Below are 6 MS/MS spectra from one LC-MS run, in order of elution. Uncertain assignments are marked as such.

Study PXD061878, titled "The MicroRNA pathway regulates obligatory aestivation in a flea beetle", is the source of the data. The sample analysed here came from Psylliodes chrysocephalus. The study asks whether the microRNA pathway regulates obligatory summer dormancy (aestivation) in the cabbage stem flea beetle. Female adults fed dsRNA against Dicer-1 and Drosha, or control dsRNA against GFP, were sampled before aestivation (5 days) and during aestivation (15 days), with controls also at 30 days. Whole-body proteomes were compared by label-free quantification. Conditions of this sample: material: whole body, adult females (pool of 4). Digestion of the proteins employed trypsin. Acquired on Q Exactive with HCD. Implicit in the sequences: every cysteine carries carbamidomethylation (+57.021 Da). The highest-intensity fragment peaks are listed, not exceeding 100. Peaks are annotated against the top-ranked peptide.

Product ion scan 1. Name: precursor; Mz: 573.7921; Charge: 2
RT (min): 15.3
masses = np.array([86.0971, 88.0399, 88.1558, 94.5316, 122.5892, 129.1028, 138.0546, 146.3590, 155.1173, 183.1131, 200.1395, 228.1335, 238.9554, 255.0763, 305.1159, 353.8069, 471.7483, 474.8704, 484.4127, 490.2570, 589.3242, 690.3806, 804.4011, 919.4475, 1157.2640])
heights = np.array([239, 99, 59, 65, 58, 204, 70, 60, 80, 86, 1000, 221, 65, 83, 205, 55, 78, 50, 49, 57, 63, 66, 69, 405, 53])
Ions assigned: 490.2570: y4 | 589.3242: y5 +V | 690.3806: y6 +T | 919.4475: y8 +DN | 228.1335: b2 +NI | 129.1028: y1-H2O | 200.1395: a2 | 86.0971: L/I immonium | 88.0399: D immonium
Peptide call: NIDNTVQNTK
Reliability: probable
Mods: none | Elemental formula: C46H79N15O19 | Source protein: Uncharacterized protein (PSYICH_LOCUS7382, A0A9P0GE83)

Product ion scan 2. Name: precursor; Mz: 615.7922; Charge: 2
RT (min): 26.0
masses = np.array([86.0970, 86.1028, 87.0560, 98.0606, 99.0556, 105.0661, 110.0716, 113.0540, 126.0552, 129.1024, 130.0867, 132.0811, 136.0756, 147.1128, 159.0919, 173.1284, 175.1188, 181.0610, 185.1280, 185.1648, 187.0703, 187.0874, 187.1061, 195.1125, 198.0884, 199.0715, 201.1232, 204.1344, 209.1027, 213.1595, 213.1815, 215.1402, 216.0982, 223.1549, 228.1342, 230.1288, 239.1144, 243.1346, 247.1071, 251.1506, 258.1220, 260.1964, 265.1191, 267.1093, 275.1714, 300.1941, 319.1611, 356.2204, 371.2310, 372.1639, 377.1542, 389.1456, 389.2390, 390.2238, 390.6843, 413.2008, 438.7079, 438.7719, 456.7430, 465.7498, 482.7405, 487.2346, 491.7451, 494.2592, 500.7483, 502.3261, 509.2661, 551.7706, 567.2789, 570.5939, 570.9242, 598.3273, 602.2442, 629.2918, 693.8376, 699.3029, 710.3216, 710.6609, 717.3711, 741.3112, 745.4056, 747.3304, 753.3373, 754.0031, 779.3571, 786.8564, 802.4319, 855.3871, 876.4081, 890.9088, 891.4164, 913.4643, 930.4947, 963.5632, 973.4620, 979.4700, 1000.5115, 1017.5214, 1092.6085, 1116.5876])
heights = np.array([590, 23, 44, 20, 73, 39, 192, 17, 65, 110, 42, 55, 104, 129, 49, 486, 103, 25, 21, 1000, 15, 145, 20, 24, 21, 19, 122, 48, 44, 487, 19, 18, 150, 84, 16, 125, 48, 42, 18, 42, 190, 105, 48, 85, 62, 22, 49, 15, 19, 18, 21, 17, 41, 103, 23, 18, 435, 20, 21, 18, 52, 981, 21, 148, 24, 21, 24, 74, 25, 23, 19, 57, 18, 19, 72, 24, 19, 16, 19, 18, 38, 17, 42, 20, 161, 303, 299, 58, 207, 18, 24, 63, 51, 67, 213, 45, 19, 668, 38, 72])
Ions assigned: 147.1128: y1 +K | 275.1714: y2 +Q | 567.2789: y4 +YE | 779.3571: y6 +PD | 876.4081: y7 +P | 438.7079: y7 2+ | 973.4620: y8 +P | 487.2346: y8 2+ | 258.1220: b2 +AW | 129.1024: y1-H2O | 130.0867: y1-NH3 | 230.1288: a2 | 602.2442: int. PPDYE | 699.3029: int. PPPDYE | 136.0756: Y immonium | 159.0919: W immonium
Peptide call: AWPPPDYEQK
Reliability: likely
Another precursor seems to contribute: IVSQGENLELK (2+), giving 213.1595: b2 | 260.1964: y2 | 300.1941: b3 | 389.2390: y3 | 502.3261: y4 | 745.4056: y6 | 802.4319: y7 | 930.4947: y8 | 1017.5214: y9 | 1116.5876: y10

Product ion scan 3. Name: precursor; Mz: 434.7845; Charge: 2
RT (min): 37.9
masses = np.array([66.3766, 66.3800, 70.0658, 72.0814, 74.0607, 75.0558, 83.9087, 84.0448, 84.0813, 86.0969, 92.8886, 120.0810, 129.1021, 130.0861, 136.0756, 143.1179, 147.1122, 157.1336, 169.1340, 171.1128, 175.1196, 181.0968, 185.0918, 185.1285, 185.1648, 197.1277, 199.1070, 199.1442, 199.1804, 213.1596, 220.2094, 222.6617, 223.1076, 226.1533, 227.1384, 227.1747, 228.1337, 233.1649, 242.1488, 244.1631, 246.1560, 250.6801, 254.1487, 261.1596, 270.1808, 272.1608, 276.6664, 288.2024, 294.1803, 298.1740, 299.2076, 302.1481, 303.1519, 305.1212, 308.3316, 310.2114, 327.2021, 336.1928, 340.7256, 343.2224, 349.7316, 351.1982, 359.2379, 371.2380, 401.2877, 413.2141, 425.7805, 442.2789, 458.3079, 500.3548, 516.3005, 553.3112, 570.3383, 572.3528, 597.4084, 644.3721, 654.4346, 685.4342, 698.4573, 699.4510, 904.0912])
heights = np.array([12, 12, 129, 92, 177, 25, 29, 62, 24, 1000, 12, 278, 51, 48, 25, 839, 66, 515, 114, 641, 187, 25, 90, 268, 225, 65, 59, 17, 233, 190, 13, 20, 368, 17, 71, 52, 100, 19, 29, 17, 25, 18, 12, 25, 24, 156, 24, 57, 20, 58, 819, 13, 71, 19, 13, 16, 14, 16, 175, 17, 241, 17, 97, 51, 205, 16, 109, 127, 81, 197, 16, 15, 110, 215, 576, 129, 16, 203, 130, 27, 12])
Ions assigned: 175.1196: y1 +R | 288.2024: y2 +L | 401.2877: y3 +L | 500.3548: y4 +V | 250.6801: y4 2+ | 597.4084: y5 +P | 299.2076: y5 2+ | 698.4573: y6 +T | 349.7316: y6 2+ | 171.1128: b2 +GI | 272.1608: b3 +T | 340.7256: y6-H2O 2+ | 254.1487: b3-H2O | 351.1982: b4-H2O | 143.1179: a2 | 244.1631: a3 | 425.7805: precursor-H2O 2+ | 169.1340: int. PV-CO | 181.0968: int. TP-H2O | 185.1648: int. VL-CO | 197.1277: int. PV | 199.1070: int. TP | 199.1804: int. LL-CO | 213.1596: int. VL | 227.1747: int. LL | 298.1740: int. TPV | 310.2114: int. PVL | 70.0658: P immonium | 72.0814: V immonium | 74.0607: T immonium | 86.0969: L/I immonium
Peptide call: GITPVLLR
Reliability: probable
Mods: none | Elemental formula: C40H73N11O10 | Source protein: Congested-like trachea protein (PSYICH_LOCUS4585, A0A9P0GB69)

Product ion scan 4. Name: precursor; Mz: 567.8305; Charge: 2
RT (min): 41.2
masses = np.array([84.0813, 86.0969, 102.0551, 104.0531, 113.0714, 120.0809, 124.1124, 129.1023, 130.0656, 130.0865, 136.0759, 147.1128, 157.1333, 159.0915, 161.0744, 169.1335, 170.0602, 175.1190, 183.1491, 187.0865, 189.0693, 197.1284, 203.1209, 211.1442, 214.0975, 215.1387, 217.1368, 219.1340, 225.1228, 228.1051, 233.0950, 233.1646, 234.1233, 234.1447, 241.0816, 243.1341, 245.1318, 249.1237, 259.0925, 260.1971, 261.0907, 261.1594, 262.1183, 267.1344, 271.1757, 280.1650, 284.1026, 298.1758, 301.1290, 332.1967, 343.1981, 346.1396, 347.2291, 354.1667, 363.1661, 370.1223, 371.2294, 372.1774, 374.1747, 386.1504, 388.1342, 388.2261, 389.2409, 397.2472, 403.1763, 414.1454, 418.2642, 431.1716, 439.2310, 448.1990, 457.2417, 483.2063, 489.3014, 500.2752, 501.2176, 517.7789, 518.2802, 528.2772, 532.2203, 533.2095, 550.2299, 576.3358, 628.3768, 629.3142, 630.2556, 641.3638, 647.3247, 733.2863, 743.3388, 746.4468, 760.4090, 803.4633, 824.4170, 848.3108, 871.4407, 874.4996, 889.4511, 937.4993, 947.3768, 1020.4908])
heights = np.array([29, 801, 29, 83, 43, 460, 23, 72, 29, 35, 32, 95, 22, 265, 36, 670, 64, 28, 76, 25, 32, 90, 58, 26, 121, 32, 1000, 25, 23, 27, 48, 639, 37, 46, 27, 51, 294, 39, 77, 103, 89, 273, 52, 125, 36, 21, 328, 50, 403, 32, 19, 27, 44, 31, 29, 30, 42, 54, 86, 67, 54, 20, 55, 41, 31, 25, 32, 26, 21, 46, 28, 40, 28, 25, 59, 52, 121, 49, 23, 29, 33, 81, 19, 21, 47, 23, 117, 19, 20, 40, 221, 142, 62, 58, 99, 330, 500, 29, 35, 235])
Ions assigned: none made
Peptide call: unassigned
Part of the spectrum fits: IMELEEELK (2+), giving 147.1128: y1 | 245.1318: b2 | 260.1971: y2 | 374.1747: b3 | 389.2409: y3 | 518.2802: y4 | 647.3247: y5 | 760.4090: y6 | 889.4511: y7 | 1020.4908: y8

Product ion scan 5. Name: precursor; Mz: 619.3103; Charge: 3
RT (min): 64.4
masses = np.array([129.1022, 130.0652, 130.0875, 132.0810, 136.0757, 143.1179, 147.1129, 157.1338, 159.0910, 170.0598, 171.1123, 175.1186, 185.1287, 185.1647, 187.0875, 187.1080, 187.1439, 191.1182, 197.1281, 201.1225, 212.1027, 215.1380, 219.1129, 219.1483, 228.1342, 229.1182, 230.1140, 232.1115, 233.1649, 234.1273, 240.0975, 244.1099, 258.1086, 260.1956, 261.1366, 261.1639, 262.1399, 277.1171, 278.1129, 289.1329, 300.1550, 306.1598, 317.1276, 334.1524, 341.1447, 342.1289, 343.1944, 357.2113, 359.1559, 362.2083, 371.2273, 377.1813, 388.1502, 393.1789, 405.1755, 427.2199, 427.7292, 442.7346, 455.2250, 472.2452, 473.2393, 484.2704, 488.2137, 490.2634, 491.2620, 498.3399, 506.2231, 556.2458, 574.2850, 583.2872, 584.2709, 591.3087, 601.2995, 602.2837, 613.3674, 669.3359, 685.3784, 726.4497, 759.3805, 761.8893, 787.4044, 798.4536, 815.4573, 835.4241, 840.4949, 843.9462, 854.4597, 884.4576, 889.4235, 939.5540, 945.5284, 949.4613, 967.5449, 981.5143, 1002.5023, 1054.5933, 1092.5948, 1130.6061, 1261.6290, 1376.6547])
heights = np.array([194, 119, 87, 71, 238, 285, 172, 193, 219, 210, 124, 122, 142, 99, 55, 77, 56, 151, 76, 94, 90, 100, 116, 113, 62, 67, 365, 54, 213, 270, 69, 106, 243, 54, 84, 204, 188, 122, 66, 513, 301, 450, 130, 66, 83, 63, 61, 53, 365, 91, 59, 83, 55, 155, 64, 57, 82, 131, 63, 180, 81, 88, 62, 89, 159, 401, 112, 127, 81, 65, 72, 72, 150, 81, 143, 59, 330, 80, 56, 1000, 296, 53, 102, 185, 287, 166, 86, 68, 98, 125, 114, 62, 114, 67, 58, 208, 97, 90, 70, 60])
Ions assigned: 147.1129: y1 +K | 262.1399: y2 +D | 393.1789: y3 +M | 556.2458: y4 +Y | 669.3359: y5 +L | 761.8893: y12 2+ | 835.4241: y13 2+ +F | 334.1524: b2 +WF | 129.1022: y1-H2O | 130.0875: y1-NH3 | 306.1598: a2 | 488.2137: int. EPFN | 136.0757: Y immonium | 159.0910: W immonium
Peptide call: WFPIREPFNLYMDK
Reliability: confident
Mods: none | Elemental formula: C90H126N20O21S | Source protein: Large ribosomal subunit protein mL38 (PSYICH_LOCUS536, A0A9P0CBP1)

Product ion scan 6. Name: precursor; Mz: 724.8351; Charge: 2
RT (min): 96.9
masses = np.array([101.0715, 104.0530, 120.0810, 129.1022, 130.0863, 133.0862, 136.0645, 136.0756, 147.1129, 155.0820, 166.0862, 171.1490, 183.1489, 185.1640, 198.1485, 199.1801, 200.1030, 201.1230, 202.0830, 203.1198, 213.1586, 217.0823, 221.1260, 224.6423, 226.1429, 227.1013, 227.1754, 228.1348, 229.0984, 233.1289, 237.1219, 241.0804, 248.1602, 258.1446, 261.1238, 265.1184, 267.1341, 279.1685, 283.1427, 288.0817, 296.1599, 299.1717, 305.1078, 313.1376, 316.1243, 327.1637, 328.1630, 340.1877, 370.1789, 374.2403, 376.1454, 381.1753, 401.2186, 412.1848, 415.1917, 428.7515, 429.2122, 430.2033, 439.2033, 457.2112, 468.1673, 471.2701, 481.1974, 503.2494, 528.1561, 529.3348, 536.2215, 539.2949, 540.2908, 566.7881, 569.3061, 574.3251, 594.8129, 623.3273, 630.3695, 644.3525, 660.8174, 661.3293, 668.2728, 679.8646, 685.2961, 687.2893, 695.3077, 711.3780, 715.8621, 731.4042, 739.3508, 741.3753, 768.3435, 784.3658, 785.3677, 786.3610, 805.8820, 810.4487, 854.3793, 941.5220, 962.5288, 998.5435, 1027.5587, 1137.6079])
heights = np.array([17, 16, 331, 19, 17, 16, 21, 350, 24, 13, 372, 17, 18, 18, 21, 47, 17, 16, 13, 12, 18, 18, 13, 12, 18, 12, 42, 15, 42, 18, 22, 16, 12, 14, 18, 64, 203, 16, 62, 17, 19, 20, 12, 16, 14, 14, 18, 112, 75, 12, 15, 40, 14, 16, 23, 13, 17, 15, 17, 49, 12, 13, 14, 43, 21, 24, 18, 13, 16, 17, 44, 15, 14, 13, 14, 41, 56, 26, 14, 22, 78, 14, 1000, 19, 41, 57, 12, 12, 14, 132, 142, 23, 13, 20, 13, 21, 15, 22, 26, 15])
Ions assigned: none made
Peptide call: unassigned